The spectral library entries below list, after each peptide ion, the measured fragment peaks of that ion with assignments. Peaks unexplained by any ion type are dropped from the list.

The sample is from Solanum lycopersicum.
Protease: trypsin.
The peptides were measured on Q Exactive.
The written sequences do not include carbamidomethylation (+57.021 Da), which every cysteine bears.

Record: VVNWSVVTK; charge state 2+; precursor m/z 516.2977
129.102, 443 = y1-H2O; 130.086, 171 = y1-NH3; 147.113, 366 = y1
159.091, 86 = W immonium; 171.149, 1000 = a2; 173.129, 65 = int(VT-CO)
183.113, 73 = int(VT-H2O); 186.124, 43 = int(VN-CO); 187.108, 49 = int(SV)
199.144, 273 = b2; 201.123, 80 = int(VT); 214.119, 52 = int(VN)
248.161, 180 = y2; 273.135, 48 = int(NW-CO); 301.130, 192 = int(NW)
313.190, 51 = b3; 347.229, 176 = y3; 533.330, 210 = y5
719.415, 174 = y6; 833.447, 431 = y7; 932.514, 84 = y8
Est. probability: 99%

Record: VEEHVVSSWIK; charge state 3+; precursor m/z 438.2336
110.072, 666 = H immonium; 129.102, 1000 = y1-H2O; 130.086, 675 = y1-NH3
147.113, 895 = y1; 159.092, 616 = W immonium; 201.123, 370 = a2
260.197, 340 = y2; 378.140, 182 = int(EEH-H2O); 396.152, 511 = int(EEH)
467.228, 150 = a4; 477.212, 177 = b4-H2O; 478.273, 148 = y8++
495.224, 179 = b4; 598.309, 144 = y10-H2O++; 620.341, 197 = y5
719.410, 538 = y6; 818.481, 326 = y7
Est. probability: 99%

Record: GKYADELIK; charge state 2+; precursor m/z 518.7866
129.102, 1000 = y1-H2O; 130.086, 130 = y1-NH3; 136.076, 261 = Y immonium
147.113, 203 = y1; 169.097, 88 = b2-NH3; 186.124, 233 = b2
260.198, 91 = y2; 316.115, 92 = int(ADE); 331.178, 34 = b3-H2O
349.189, 34 = b3; 358.163, 60 = int(DEL); 373.281, 28 = y3
402.216, 74 = b4-H2O; 429.201, 85 = int(ADEL); 479.179, 75 = int(YADE)
502.324, 30 = y4; 617.352, 61 = y5; 688.388, 157 = y6
777.384, 28 = b7; 851.450, 311 = y7
Est. probability: 99%